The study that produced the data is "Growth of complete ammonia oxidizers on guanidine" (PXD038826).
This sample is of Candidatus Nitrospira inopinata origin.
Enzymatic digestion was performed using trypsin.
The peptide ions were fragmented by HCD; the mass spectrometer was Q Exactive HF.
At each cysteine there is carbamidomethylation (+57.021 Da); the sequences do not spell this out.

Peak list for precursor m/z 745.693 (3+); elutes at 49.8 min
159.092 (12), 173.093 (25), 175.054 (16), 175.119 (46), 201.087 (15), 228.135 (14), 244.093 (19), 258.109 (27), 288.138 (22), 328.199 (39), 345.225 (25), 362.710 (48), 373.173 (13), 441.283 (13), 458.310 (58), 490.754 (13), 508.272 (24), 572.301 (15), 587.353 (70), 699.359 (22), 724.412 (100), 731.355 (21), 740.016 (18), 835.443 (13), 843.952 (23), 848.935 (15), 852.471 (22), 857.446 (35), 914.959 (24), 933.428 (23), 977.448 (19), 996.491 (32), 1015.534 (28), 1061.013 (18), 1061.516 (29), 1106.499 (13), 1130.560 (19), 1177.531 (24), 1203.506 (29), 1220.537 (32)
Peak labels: imm(W) 159.092, y1+ 175.119, b2+ 244.093, y3-NH3+ 328.199, y3+ 345.225, y6++ 362.710, y4-NH3+ 441.283, y4+ 458.310, y8++ 508.272, y5+ 587.353, y6+ 724.412, precursor-NH3+++ 740.016, y7-NH3+ 835.443, y13-NH3++ 848.935, y7+ 852.471, y13++ 857.446, y14++ 914.959, y15++ 996.491, y8+ 1015.534, y16++ 1061.013, y16++ iso1 1061.516, y9+ 1130.560, b9-NH3+ 1203.506, b9+ 1220.537
Possible sequences:
  [+43.0058]-AEYDQRWLDYQHEIGLR: good, 90%
Chemical formula: C99H143N29O31; Calculated monoisotopic mass: 2234.0505 Da; Explained intensity: 72%; Bonds covered: 12 of 16; Source protein: Protogloblin ApPgb (NITINOP_1476, A0A0S4KPT6); Position in protein: 104-120; Taxon: Candidatus Nitrospira; Precursor neutral mass: 2234.057 Da; Stretches of unproven order: Q5-L8, G15-L16